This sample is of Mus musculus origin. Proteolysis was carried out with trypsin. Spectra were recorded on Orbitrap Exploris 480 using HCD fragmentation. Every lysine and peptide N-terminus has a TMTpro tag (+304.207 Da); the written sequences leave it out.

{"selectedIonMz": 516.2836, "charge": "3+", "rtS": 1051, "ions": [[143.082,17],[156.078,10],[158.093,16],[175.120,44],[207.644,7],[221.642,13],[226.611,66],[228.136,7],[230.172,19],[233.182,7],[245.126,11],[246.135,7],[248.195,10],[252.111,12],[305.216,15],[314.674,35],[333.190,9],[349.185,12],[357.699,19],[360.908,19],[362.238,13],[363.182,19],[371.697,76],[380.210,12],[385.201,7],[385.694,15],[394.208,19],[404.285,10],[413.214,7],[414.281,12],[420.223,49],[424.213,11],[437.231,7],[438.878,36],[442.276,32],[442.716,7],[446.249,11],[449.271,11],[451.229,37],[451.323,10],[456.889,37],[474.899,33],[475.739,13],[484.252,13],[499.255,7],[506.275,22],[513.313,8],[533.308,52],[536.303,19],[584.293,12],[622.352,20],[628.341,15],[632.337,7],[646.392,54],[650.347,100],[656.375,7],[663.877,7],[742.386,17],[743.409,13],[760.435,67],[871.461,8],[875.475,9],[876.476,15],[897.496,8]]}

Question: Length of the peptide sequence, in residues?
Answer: A total of 12 residues.

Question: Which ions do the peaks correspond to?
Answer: y1 +R = 175.120, y3 +AS = 333.190, y4 +S = 420.223, y5 +L = 533.308, y6 +L = 646.392, y7 +N = 760.435, y8 +H = 897.496, y9(2+) +N = 506.275, b1 +G = 362.238, b2 +S = 449.271, b3 +S = 536.303, b4 +N = 650.347, b5(2+) +H = 394.208, b6(2+) +N = 451.229, y1-NH3 = 158.093, y2-NH3 = 245.126, y7-NH3 = 743.409, b4-H2O = 632.337, b5-H2O(2+) = 385.201, b5-NH3(2+) = 385.694, b6-NH3(2+) = 442.716, b7-NH3(2+) = 499.255, a4 = 622.352, internal-NL = 228.136, internal-NH = 252.111, cleaved tag = 305.216

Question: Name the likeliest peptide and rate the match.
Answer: GSSNHNLLSASR
ID confidence: 99%

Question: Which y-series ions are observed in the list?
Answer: y1, y3, y4, y5, y6, y7, y8 and y9.